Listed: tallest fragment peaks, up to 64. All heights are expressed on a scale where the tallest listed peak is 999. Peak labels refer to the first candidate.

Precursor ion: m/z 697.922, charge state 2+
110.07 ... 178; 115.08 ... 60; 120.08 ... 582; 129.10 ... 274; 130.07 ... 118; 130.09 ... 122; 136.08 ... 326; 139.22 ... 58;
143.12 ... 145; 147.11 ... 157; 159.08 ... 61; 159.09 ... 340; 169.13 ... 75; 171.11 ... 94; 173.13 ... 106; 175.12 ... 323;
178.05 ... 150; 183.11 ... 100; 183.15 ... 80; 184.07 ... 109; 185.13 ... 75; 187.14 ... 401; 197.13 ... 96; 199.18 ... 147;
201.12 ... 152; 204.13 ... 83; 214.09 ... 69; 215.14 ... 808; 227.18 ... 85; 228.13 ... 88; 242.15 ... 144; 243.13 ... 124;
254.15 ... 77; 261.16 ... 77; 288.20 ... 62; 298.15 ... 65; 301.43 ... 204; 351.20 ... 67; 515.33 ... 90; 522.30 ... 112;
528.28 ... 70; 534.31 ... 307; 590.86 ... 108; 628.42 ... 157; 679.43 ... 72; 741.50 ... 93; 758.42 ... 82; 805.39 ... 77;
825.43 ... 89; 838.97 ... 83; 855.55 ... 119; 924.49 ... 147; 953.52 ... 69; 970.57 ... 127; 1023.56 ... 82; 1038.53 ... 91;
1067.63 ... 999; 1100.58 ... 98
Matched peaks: 175.12 [y_1 +R]; 288.20 [y_2 +L]; 515.33 [y_4 +QV]; 628.42 [y_5 +L]; 741.50 [y_6 +I]; 855.55 [y_7 +N]; 970.57 [y_8 +D]; 1067.63 [y_9 +P]; 534.31 [y_9²⁺]; 590.86 [y_10²⁺ +L]; 215.14 [b_2 +TL]; 197.13 [b_2-H2O]; 187.14 [a_2]
Shortlist:
1. TLLPDNILQVLR (99%)
Calculated monoisotopic mass: 1393.8293 Da; Cleavages seen: 9 of 11; Observed mass: 1393.829 Da; Stretches of unproven order: T1-L2, Q9-V10

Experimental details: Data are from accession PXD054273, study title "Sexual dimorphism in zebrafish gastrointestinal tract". The sample analysed here came from Danio rerio. Sample conditions: material: gastrointestinal tract. Protease used: trypsin. Run on Q Exactive HF, fragmented with HCD.